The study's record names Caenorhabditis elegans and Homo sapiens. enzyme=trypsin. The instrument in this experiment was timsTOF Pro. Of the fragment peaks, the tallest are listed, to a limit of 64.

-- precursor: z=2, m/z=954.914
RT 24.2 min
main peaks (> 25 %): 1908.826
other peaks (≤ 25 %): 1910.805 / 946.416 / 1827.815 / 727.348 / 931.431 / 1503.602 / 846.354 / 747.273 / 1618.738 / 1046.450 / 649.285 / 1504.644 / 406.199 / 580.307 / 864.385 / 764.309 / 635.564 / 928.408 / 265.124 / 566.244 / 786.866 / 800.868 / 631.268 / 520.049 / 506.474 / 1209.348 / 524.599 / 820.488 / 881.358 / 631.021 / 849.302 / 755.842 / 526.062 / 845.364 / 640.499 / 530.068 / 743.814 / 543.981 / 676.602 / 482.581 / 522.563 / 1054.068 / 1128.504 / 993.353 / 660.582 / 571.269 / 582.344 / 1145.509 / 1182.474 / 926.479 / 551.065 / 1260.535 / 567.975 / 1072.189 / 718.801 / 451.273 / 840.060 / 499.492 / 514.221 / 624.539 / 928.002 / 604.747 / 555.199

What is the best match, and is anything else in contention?
EYLNEDVN(deam)GFM(ox)EYLR
Confidence: firm, 99%
Alternatives: none found

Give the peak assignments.
1908.826 [precursor] | 946.416 [precursor-NH3++] | 727.348 [y5] | 931.431 [y7] | 846.354 [b7-NH3] | 747.273 [b6-NH3] | 1046.450 [y8] | 649.285 [b5] | 406.199 [b3] | 580.307 [y4] | 764.309 [b6] | 631.268 [b5-H2O] | 845.364 [b7-H2O] | 743.814 [y12-NH3++] | 1128.504 [y9-NH3] | 1145.509 [y9] | 1182.474 [b10] | 1260.535 [y10] | 451.273 [y3]

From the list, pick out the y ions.
y3, y4, y5, y7, y8, y9 and y10.